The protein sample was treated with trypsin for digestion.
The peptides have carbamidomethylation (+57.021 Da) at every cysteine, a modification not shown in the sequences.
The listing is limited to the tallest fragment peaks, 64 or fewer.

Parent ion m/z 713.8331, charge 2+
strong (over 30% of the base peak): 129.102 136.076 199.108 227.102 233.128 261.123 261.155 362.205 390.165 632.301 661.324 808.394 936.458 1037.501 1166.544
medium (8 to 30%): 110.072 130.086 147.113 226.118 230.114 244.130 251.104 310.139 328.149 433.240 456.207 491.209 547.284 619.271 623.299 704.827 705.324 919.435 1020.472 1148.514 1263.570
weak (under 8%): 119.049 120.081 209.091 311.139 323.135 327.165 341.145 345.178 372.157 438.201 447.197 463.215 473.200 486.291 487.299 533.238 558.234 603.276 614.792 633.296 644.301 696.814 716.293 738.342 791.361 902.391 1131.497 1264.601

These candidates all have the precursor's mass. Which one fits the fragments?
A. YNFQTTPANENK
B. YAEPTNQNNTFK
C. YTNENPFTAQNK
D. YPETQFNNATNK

Option D. In terms of matched b and y ions, the counts are 3 for A, 2 for B, 3 for C and 15 for D.

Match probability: 99%
Ions assigned:
immonium F 120.08
y1-H2O 129.10
y1-NH3 130.09
immonium Y 136.08
y1 147.11
internal-PE-CO 199.11
internal-PE-H2O 209.09
internal-PE 227.10
internal-TQ 230.11
a2 233.13
y2-NH3 244.13
b2 261.12
y2 261.16
internal-PET-H2O 310.14
internal-PET 328.15
y3-NH3 345.18
y3 362.21
b3-H2O 372.16
b3 390.17
y4 433.24
internal-FNNA 447.20
internal-PETQ 456.21
a4 463.22
b4-H2O 473.20
b4 491.21
y5 547.28
internal-PETQF 603.28
b5 619.27
y11-H2O²⁺ 623.30
y11²⁺ 632.30
y6-NH3 644.30
y6 661.32
prec-H2O²⁺ 704.83
prec-NH3²⁺ 705.32
y7-NH3 791.36
y7 808.39
y8 936.46
y9-NH3 1020.47
y9 1037.50
y10 1166.54